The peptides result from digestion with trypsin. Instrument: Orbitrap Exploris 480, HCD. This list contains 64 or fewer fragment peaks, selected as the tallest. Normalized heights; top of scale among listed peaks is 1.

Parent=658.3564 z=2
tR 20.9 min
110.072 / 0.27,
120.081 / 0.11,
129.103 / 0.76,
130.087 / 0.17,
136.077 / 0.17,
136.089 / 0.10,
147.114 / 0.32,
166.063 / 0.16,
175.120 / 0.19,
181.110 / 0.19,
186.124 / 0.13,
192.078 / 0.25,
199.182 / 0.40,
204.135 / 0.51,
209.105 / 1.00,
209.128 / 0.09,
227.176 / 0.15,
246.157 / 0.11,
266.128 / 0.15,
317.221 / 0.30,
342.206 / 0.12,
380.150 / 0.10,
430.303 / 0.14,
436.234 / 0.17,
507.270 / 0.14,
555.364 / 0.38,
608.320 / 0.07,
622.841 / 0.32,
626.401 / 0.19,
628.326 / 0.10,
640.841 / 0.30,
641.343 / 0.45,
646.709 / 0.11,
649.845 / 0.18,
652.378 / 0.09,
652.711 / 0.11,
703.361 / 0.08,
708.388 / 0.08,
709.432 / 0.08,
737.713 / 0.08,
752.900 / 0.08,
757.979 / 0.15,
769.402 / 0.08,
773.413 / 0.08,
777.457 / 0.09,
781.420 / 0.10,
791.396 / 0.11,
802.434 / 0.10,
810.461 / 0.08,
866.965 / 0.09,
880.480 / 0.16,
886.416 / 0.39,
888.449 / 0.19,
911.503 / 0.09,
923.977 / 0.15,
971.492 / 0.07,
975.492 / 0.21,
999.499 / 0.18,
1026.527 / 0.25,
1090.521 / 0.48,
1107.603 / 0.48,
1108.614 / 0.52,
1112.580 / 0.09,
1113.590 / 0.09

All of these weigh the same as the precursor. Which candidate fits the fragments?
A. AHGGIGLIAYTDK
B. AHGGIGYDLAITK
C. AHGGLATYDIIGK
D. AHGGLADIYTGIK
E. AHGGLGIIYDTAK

Candidate C.

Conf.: very strong, 99%
What each peak is:
b2	209.105
y1-H2O	129.103
y11 iso1	1108.614
y2	204.135
y11	1107.603
b9	886.416
y12++	622.841
y1	147.114
y3	317.221
imm H	110.072
a2	181.110
b10	999.499
precursor-NH3++	649.845
y1-NH3	130.087
b5	436.234
imm Y	136.077
y8	880.480
b3	266.128
b6	507.270
y4	430.303
y2-H2O	186.124
internal TYD	380.150
b11 iso1	1113.590
b11	1112.580
y6	708.388
b7	608.320
Probably co-isolated: LLDSDM[Oxidation]APLVAR (2+, m/z 658.85): y1 175.120, b2 227.176, y2 246.157, b3 342.206, y5 555.364, y6 626.401, y10 1090.521